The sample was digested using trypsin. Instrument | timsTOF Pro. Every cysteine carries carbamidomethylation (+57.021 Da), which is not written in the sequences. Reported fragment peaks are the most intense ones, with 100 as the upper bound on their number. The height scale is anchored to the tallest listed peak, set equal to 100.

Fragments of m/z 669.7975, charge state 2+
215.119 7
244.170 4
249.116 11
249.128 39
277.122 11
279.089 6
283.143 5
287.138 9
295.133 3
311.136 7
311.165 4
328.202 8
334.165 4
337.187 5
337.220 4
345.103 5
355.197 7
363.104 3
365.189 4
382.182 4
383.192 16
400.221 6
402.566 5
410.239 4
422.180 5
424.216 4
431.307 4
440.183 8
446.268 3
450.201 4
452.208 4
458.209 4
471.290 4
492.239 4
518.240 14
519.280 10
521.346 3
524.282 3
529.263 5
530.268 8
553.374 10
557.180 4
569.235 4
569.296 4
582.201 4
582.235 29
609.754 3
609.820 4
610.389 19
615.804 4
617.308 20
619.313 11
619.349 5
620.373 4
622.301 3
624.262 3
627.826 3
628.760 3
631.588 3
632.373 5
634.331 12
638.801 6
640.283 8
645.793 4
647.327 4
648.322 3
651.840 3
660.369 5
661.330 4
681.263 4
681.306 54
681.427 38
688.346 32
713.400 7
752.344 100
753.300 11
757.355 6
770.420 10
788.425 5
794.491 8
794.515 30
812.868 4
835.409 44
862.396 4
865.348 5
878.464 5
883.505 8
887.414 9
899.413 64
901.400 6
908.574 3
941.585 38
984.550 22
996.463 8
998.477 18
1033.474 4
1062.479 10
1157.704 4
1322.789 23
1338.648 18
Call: EFYFAVMM(ox)ER (0.60); alternatively EFYFAVM(ox)MER (0.40)
Too few site-determining ions to place the modification firmly.
Peak identities (best match):
  752.344 y6
  899.413 y7
  681.306 y5
  835.409 y7-CH4SO
  249.128 a2
  688.346 y6-CH4SO
  582.235 y4
  617.308 y5-CH4SO
  998.477 y8-CH4SO
  518.240 y4-CH4SO
  277.122 b2
  1062.479 y8
  287.138 y2-NH3
  640.283 b5-H2O
  440.183 b3
  757.355 b6
  569.235 b4-H2O
  458.209 int(FYF)